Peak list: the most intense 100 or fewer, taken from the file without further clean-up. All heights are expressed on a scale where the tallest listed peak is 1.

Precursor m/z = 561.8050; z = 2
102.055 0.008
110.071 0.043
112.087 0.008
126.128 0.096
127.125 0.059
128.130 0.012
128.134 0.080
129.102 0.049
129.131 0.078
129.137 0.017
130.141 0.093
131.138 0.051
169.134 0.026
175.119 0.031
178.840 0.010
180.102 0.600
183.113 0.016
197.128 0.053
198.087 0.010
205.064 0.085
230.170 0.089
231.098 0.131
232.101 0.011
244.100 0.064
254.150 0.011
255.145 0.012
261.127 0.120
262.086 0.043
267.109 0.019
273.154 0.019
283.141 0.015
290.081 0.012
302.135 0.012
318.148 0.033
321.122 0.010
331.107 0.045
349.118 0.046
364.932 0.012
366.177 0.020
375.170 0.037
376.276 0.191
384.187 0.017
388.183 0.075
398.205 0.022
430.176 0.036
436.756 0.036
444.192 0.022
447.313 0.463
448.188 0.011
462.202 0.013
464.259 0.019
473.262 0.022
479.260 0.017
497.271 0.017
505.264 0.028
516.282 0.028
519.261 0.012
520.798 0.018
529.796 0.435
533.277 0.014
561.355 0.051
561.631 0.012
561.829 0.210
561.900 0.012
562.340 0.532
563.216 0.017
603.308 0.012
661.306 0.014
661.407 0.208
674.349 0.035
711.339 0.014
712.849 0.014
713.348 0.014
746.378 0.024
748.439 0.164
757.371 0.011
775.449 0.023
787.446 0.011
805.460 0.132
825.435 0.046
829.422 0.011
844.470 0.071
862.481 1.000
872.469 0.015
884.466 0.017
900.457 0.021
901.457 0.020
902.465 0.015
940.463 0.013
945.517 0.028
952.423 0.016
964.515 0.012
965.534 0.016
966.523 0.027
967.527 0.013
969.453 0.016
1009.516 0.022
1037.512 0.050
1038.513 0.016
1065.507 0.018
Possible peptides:
* IM(+15.99)GGSVDAK(+229.16) (confidence 99%)
Chemical formula: C44[13C]4H84N11[15N]O16S
Theoretical neutral mass: 1121.5954 Da
Precursor error: +0.1 ppm
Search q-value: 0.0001
Ion assignments:
- 126.128: reporter
- 127.125: reporter
- 128.130: reporter
- 128.134: reporter
- 129.131: reporter
- 129.137: reporter
- 130.141: reporter
- 131.138: reporter
- 197.128: b2-CH4SO
- 205.064: int(M(+15.99)G)
- 230.170: intact tag
- 254.150: b3-CH4SO
- 261.127: b2
- 262.086: int(M(+15.99)GG)
- 302.135: int(SVD)
- 318.148: b3
- 349.118: int(M(+15.99)GGS)
- 375.170: b4
- 376.276: y1
- 398.205: b5-CH4SO
- 444.192: b5-H2O
- 447.313: y2
- 462.202: b5
- 473.262: y8-CH4SO++
- 497.271: b6-CH4SO
- 505.264: y8++
- 661.407: y4
- 748.439: y5
- 787.446: y6-H2O
- 805.460: y6
- 844.470: y7-H2O
- 862.481: y7
- 945.517: y8-CH4SO
- 1009.516: y8

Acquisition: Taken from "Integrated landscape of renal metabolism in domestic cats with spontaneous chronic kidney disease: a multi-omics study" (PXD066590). Organism of origin: Felis catus. Recorded for this sample: material: kidney medulla. The digesting enzyme was trypsin. The mass spectrometer was Orbitrap Fusion Lumos.